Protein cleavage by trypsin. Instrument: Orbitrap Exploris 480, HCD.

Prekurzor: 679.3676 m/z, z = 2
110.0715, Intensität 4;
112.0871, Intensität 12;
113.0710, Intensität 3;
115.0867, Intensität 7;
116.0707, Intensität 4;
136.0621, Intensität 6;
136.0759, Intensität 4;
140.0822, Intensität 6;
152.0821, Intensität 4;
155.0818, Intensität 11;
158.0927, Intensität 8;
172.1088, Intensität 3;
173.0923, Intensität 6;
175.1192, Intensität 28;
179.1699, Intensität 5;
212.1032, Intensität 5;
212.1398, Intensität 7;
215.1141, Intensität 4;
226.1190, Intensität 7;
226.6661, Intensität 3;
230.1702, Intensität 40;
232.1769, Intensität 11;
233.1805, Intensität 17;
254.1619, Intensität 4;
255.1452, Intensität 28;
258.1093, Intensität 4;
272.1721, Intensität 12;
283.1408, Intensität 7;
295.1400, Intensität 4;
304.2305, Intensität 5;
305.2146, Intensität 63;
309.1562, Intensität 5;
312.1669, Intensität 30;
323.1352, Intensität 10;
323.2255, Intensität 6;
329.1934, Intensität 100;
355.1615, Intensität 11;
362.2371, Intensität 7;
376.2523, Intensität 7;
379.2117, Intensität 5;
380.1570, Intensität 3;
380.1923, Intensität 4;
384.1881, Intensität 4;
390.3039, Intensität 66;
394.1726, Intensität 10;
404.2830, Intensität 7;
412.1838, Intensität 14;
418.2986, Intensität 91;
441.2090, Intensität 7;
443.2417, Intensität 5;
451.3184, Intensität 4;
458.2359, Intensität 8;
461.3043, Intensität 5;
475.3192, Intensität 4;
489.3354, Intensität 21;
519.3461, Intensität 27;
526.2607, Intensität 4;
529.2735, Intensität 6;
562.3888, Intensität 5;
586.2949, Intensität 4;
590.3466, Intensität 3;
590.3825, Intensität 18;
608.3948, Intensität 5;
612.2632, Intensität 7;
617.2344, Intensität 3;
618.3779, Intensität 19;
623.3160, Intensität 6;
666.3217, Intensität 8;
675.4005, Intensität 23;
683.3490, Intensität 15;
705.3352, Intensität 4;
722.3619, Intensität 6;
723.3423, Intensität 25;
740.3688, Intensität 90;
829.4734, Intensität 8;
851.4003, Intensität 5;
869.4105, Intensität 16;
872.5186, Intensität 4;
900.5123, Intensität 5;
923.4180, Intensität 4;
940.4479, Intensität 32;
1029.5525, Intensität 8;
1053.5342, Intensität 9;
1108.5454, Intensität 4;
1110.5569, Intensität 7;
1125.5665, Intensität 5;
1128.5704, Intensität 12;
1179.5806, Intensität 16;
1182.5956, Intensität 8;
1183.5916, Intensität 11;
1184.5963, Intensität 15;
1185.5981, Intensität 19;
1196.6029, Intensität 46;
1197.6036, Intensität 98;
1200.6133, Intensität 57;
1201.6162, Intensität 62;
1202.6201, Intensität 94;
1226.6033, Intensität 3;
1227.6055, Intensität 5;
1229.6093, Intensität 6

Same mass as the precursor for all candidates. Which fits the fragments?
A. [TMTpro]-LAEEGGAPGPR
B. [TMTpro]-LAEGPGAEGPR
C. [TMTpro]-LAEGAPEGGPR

Answer: B
The counts of b and y ions that match are 10 for A, 17 for B and 12 for C.

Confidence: 0.99
What each peak is:
y3: 329.1934
b1: 418.2986
y8: 740.3688
a1: 390.3039
cleaved tag: 305.2146
y10: 940.4479
y3-NH3: 312.1669
y2-NH3: 255.1452
y1: 175.1192
y8-NH3: 723.3423
b4: 675.4005
b2: 489.3354
b3: 618.3779
a3: 590.3825
y9: 869.4105
y7: 683.3490
int PGAEG: 412.1838
immonium R-NH3: 112.0871
y2: 272.1721
int AEGP: 355.1615
int GP: 155.0818
y7-NH3: 666.3217
y1-NH3: 158.0927
b6: 829.4734
y4: 458.2359
b8: 1029.5525
y4-NH3: 441.2090
int PGA: 226.1190
int GPGA: 283.1408
y8-H2O: 722.3619
y5: 529.2735
int GPG: 212.1032
y9-H2O: 851.4003
b7: 900.5123
y10-NH3: 923.4180
y6: 586.2949
a7: 872.5186
y2-H2O: 254.1619
int AEG: 258.1093